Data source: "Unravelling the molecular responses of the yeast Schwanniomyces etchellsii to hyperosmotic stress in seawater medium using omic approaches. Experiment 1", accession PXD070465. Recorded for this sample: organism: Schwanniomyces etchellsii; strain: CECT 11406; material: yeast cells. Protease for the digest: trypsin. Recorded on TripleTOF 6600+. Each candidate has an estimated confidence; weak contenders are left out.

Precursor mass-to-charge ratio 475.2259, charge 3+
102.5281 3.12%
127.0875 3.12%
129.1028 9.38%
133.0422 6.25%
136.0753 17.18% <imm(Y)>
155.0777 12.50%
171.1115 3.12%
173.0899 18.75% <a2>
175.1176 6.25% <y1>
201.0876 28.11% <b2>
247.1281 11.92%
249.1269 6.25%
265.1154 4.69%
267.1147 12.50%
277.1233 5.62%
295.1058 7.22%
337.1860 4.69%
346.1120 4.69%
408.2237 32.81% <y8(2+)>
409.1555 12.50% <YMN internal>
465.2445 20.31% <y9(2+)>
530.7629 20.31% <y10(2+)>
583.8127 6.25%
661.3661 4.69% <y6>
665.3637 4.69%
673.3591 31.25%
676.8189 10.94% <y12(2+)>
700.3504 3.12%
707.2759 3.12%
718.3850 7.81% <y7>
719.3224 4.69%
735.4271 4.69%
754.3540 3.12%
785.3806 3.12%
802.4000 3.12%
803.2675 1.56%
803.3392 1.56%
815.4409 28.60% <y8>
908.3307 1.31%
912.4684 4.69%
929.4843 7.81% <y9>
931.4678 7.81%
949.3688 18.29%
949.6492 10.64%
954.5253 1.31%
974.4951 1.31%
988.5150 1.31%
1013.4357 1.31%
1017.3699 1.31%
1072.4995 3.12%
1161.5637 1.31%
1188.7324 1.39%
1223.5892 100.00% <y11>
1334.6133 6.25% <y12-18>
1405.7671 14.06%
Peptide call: AEYMNPGGSVKDR [99%]
PTMs: none | Elemental formula: C59H94N18O21S | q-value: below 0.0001 | Precursor neutral mass: 1422.656 Da | Residues whose order the peaks leave open: G8-D12